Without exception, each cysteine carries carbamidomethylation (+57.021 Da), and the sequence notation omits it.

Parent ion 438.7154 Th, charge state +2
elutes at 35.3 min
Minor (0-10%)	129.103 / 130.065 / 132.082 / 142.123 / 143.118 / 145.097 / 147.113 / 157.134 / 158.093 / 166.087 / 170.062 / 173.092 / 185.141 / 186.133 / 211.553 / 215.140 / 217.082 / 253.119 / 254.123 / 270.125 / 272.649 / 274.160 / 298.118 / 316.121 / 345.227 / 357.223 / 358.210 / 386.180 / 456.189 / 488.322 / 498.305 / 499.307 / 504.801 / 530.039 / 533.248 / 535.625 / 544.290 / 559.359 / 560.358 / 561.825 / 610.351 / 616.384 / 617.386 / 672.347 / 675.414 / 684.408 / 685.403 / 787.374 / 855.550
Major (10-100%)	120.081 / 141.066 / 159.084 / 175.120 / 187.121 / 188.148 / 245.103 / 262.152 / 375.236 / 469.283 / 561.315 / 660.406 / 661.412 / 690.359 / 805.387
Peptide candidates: {"ADEWLSR": "99%"}
Mods: none; Formula: C38H57N11O13; Monoisotopic mass: 875.4137 Da; Mass error: +2.9 ppm; Matched intensity: 36%; Cleavages seen: 6 of 6; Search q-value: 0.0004; Protein: Histidinol-phosphate aminotransferase (hisC, Q57AR7); Taxon: Brucella abortus; Residues whose order the peaks leave open: none
Interpreted peaks: y1-NH3 at 158.09, y1 at 175.12, y2 at 262.15, y4-NH3^2 at 272.65, y3-H2O at 357.22, y3-NH3 at 358.21, y3 at 375.24, y4-NH3 at 544.29, y4 at 561.32, y5-H2O at 672.35, y5 at 690.36, y6-H2O at 787.37, y6 at 805.39

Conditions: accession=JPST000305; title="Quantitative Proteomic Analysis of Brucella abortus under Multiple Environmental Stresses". The sample analysed here came from Brucella abortus. The sample: strain: 104-M; material: cells. Digestion was done with trypsin. The mass spectrometer was Q Exactive.